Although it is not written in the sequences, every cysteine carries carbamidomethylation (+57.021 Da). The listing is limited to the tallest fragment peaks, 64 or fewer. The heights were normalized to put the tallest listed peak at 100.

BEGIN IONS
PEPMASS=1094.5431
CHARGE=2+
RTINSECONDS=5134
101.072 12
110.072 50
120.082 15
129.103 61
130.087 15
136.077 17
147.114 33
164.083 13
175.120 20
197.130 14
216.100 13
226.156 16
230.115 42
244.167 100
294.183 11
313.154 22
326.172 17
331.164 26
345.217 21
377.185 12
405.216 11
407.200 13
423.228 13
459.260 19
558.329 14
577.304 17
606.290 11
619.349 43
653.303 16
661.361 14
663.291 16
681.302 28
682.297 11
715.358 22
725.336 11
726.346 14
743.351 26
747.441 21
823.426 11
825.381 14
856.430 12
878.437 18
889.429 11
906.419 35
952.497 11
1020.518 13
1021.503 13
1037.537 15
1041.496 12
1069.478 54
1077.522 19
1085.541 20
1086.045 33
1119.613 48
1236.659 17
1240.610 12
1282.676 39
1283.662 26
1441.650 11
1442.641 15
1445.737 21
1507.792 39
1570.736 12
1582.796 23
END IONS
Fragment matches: 147.11 = y1 +K | 244.17 = y2 +P | 345.22 = y3 +T | 459.26 = y4 +N | 558.33 = y5 +V | 1119.61 = y10 | 1282.68 = y11 +Y | 1445.74 = y12 +Y | 1582.80 = y13 +H | 230.12 = b2 +TQ | 331.16 = b3 +T | 606.29 = b5 +FQ | 743.35 = b6 +H | 906.42 = b7 +Y | 1069.48 = b8 +Y | 1021.50 = b17++ | 129.10 = y1-H2O | 130.09 = y1-NH3 | 226.16 = y2-H2O | 313.15 = b3-H2O | 725.34 = b6-H2O | 715.36 = a6 | 1085.54 = p-H2O++ | 1086.05 = p-NH3++ | 216.10 = int. NT | 377.19 = int. QTF | 661.36 = int. PYTSLV | 101.07 = imm. Q | 110.07 = imm. H | 120.08 = imm. F | 136.08 = imm. Y
First choice: TQTFQHYYPYTSLVNTPK
Posterior probability: 99%
Lower-ranked matches: -
Mods: none
Molecular formula: C102H146N24O30
Calculated monoisotopic mass: 2187.0637 Da
Precursor mass error: +3.6 ppm
Share of listed intensity explained: 61%
Bonds covered: 11 of 17
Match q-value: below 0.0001
Source protein: N-acetylglucosaminylphosphatidylinositol deacetylase (CAALFM_C110320WA, A0A1D8PEU2)
Protein positions: 41-58
Protein's organism: Candida albicans
Measured neutral mass: 2187.072 Da

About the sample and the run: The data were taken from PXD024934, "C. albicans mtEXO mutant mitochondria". Sample origin: Candida albicans. The study examines how loss of the main mitochondrial RNA-degrading complex (mtEXO) changes the mitochondrial proteome of Candida albicans. Proteins from mitochondria isolated from mutant and control strains were compared by LC-MS/MS. Conditions of this sample: material: isolated mitochondria; extract: FASP trypsin digest. Proteolysis was carried out with trypsin. The fragmentation method was HCD, and the measurements were made on LTQ Orbitrap Elite.